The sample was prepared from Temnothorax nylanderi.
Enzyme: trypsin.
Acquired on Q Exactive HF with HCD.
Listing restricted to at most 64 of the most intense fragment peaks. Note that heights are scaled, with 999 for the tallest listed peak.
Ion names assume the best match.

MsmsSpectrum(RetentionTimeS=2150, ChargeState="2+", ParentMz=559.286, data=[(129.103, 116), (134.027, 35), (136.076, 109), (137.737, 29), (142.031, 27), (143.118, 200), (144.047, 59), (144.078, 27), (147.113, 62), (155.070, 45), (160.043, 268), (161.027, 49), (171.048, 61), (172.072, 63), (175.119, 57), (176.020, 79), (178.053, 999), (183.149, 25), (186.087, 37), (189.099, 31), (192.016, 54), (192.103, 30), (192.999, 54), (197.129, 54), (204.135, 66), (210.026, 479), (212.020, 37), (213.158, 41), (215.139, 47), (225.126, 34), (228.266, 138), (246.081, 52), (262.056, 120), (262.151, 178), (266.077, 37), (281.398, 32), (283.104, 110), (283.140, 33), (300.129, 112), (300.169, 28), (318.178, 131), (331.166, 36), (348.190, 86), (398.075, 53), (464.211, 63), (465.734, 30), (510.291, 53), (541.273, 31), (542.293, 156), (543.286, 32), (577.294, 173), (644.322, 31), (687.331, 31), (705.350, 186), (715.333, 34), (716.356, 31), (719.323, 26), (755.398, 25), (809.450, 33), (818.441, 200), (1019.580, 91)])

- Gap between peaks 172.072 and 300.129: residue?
  It works out to 128.057, which fits glutamine (Q) (residue mass 128.059).

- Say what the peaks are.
  175.12,y1 +R
262.15,y2 +S
464.21,y4 +SD
577.29,y5 +L
705.35,y6 +Q
818.44,y7 +L
172.07,b2 +NG
300.13,b3 +Q
541.27,b5 +LQ
283.10,b3-NH3
144.08,a2

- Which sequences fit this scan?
  NGQLQLSDSR
Chance of being right: 99%